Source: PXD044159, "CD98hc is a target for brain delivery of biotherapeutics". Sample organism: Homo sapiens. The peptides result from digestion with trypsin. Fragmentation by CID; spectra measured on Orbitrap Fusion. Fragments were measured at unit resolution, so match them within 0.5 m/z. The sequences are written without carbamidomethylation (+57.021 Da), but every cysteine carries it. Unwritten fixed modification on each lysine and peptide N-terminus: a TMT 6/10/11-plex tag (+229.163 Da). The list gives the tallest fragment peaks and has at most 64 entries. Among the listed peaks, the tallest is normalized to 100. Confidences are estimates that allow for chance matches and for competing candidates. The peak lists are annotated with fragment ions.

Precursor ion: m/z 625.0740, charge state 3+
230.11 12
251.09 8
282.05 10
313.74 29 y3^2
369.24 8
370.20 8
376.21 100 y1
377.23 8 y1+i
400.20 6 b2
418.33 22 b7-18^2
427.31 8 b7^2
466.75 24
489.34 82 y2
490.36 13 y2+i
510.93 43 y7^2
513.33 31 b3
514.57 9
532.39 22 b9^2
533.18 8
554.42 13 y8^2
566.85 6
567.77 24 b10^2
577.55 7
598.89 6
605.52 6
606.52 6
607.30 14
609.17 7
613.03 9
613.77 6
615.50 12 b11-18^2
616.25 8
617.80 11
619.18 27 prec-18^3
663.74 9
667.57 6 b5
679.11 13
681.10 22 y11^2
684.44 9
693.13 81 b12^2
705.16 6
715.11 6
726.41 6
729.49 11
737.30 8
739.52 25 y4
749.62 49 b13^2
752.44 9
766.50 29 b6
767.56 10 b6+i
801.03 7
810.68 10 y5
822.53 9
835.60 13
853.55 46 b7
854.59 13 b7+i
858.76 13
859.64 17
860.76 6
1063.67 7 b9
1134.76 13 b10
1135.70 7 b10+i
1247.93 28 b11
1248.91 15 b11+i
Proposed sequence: GILPGVSPLALHIK (confidence 99%)
Precursor error: +1.9 ppm | Share of listed intensity explained: 72% | Cleavages seen: 10 of 13 | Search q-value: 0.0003 | Protein match: Inactive phospholipase C-like protein 1 (PLCL1, Q15111) | Protein positions: 713-726 | Species: Homo sapiens | Stretches of unproven order: G1-I2, P4-G5, P8-L9